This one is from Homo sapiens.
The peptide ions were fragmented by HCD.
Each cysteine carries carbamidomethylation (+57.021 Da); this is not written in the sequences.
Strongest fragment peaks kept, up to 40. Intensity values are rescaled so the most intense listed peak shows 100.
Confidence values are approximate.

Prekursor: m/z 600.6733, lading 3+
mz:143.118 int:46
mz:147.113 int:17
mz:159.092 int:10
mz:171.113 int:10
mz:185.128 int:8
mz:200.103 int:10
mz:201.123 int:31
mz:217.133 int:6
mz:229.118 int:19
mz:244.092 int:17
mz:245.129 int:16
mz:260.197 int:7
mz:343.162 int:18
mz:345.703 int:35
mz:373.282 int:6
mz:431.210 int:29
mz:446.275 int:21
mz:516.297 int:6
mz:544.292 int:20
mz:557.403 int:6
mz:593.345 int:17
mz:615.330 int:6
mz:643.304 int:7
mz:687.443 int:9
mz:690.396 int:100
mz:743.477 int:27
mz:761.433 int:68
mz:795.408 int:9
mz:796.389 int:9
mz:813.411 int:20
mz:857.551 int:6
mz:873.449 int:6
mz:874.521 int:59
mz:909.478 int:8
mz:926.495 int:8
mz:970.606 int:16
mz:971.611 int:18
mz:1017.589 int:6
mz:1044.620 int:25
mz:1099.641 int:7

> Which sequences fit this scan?
1) GLNETQLGIIAPFWLK [almost certain]

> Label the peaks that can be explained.
147.113 → y1
260.197 → y2
446.275 → y3
593.345 → y4
690.396 → y5
345.703 → y5++
761.433 → y6
874.521 → y7
1044.620 → y9
171.113 → b2
643.304 → b6
813.411 → b8
926.495 → b9
795.408 → b8-H2O
796.389 → b8-NH3
909.478 → b9-NH3
143.118 → a2
185.128 → internal-IA
217.133 → internal-PF-CO
244.092 → internal-NE
245.129 → internal-PF
431.210 → internal-PFW
544.292 → internal-PFWL
159.092 → imm(W)

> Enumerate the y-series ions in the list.
y1, y2, y3, y4, y5, y6, y7 and y9.